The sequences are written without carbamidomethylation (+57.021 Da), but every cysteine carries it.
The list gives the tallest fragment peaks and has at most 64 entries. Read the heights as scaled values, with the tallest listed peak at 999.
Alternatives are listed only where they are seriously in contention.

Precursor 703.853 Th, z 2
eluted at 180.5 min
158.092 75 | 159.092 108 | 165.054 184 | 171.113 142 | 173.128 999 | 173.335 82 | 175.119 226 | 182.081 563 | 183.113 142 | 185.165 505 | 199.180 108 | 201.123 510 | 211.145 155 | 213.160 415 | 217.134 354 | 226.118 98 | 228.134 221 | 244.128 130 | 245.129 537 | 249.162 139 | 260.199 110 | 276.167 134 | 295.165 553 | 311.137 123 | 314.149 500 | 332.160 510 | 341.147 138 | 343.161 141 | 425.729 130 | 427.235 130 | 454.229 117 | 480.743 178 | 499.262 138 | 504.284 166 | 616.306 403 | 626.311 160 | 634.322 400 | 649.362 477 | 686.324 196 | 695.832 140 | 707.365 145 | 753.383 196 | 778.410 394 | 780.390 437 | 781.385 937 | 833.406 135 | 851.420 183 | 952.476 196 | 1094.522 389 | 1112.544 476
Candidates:
1) INDKYFPFSIY (0.99)
Calculated mass: 1405.6918 Da
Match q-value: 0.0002
Protein: Amino acid (Lysine/arginine/ornithine/histidine/octopine) ABC transporter periplasmic binding protein (PA5153, Q9HU31)
Taxon: Pseudomonas aeruginosa
Explained peaks: {"y1": 182.081, "y2": 295.165, "y5": 626.311, "b2": 228.134, "b3": 343.161, "b5": 634.322, "b6": 781.385, "b9": 1112.544, "b4-17": 454.229, "b5-18": 616.306, "b9-18": 1094.522, "internal-PFS-18": 314.149, "internal-PFS": 332.160}

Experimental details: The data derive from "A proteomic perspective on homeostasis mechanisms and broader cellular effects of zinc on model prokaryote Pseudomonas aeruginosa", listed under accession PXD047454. Biological source: Pseudomonas aeruginosa PAO1. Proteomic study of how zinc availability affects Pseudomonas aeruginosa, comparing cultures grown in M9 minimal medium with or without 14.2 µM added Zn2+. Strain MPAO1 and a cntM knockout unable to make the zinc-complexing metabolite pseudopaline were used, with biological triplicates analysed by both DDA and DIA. Experimental condition: material: cells; medium: M9 minimal medium; time: 16 h (mid-log phase). Proteolysis was carried out with trypsin. What were the spectra measured on? Q Exactive.